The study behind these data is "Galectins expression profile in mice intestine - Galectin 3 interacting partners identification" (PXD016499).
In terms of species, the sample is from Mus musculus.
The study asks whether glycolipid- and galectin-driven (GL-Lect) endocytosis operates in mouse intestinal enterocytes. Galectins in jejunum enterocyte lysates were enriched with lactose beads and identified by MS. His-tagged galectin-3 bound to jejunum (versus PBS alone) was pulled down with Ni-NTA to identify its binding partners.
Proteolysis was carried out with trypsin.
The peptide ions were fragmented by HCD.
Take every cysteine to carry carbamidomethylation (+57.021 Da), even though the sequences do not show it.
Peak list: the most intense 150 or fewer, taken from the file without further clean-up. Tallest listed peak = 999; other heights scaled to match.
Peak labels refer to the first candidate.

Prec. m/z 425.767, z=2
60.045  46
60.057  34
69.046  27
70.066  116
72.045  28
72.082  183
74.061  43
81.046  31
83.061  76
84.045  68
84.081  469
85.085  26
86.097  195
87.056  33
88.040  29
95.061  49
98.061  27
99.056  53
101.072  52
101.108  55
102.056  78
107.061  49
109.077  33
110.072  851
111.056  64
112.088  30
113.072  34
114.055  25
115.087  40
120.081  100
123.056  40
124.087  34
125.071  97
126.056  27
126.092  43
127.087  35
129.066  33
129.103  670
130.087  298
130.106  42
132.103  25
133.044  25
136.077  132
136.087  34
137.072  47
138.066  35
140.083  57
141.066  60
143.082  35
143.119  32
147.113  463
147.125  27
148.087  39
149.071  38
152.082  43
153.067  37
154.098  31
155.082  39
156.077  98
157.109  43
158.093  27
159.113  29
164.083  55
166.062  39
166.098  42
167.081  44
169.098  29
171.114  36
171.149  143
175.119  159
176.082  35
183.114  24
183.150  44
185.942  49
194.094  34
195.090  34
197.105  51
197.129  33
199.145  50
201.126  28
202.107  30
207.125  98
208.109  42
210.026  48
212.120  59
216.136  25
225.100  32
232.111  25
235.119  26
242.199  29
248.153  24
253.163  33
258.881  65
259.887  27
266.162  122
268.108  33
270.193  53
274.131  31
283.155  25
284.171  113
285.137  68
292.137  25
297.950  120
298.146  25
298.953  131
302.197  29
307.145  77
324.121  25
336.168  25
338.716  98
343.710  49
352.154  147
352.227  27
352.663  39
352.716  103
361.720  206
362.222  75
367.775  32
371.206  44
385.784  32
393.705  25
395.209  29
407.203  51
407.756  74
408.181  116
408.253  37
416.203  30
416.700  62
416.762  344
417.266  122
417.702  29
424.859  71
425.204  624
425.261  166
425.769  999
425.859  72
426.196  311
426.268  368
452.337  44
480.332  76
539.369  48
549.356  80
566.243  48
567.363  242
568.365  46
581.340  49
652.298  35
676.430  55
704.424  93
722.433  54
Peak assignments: y1 at 147.11; y2 at 284.17; y3 at 371.21; y5 at 581.34; b2 at 270.19; b4 at 480.33; b5 at 567.36; b6 at 704.42; b6++ at 352.72; y1-H2O at 129.10; y1-NH3 at 130.09; y2-H2O at 266.16; y6-H2O++ at 338.72; b2-NH3 at 253.16; b5-H2O at 549.36; b6-H2O++ at 343.71; a2 at 242.20; a4 at 452.34; a5 at 539.37; a6 at 676.43; precursor-H2O++ at 416.76; precursor++ at 425.77; imm S at 60.05; imm P at 70.07; imm K-NH3 at 84.08; imm L/I at 86.10; imm K at 101.11; imm H at 110.07; imm R-NH3 at 112.09; imm K-NH3 13C at 85.09; y1-H2O 13C at 130.11; precursor-H2O++ 13C at 417.27; precursor++ 13C at 426.27; b5 13C at 568.37
ID: RIPLSHK
Reliability: 0.95
Intensity explained: 49%
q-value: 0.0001
Species: Mus musculus
Precursor neutral mass: 849.519 Da